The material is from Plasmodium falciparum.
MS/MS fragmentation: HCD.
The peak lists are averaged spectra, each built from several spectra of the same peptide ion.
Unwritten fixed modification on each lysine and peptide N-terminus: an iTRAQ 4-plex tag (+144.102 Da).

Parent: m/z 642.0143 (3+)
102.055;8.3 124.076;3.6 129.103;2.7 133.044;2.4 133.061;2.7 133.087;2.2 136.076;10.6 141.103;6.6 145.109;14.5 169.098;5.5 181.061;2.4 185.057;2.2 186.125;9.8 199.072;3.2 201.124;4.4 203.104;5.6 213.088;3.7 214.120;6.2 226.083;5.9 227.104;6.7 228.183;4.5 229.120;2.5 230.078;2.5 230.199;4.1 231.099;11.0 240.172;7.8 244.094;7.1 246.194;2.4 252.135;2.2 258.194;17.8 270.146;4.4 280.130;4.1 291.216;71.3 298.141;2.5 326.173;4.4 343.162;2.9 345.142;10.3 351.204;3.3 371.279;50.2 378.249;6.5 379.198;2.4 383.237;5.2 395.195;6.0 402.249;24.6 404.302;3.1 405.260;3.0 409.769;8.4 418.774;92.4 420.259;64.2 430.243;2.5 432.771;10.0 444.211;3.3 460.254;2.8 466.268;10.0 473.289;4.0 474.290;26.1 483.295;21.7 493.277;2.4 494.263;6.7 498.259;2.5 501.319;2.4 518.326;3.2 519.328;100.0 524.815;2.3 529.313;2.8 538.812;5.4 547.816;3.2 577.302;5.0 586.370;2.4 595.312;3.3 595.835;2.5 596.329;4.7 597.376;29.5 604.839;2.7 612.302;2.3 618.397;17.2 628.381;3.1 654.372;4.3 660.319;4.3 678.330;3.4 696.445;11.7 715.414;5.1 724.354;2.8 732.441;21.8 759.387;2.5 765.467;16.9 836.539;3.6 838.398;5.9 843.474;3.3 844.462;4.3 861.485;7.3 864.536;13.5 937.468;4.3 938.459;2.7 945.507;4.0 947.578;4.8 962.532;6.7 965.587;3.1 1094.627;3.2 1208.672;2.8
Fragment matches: y3 (519.33), y1 (291.22), y2 (420.26), b2 (371.28), b4 (597.38), y2-H2O (402.25), y5 (732.44), b1 (258.19), y4 (618.40), b6-H3PO4 (765.47), cleaved tag (145.11), b7-H3PO4 (864.54), b5 (696.45), int(TE) (231.10), int(TEN) (345.14), int(NV-CO) (186.13), immonium E (102.06), y6 (861.49), int(EN) (244.09), int(PE) (227.10), prec^2 (962.53), int(NV) (214.12), int(EN-H2O) (226.08), int(TE-CO) (203.10), y5-NH3 (715.41), int(PEV) (326.17), int(VT) (201.12), y6-NH3 (844.46), a1 (230.20), y7-NH3 (945.51), int(TE-H2O) (213.09), int(VTEN) (444.21), y6-H2O (843.47), b9-H3PO4 (1094.63), b8-H3PO4 (965.59), int(ENV) (343.16), b10-H3PO4 (1208.67), int(EV) (229.12), y3-H2O (501.32)
Putative peptide: IIPEVS[+79.9663]VTENVVEK
Confidence in the match: almost certain, 99%
Mods: phosphorylation on S6; Formula: C77[13C]6H143N18[15N]2O29P; Calculated mass: 1923.0209 Da; Intensity explained: 61%; Bonds covered: 10 of 13; Stretches of unproven order: P3-E4, S6-T8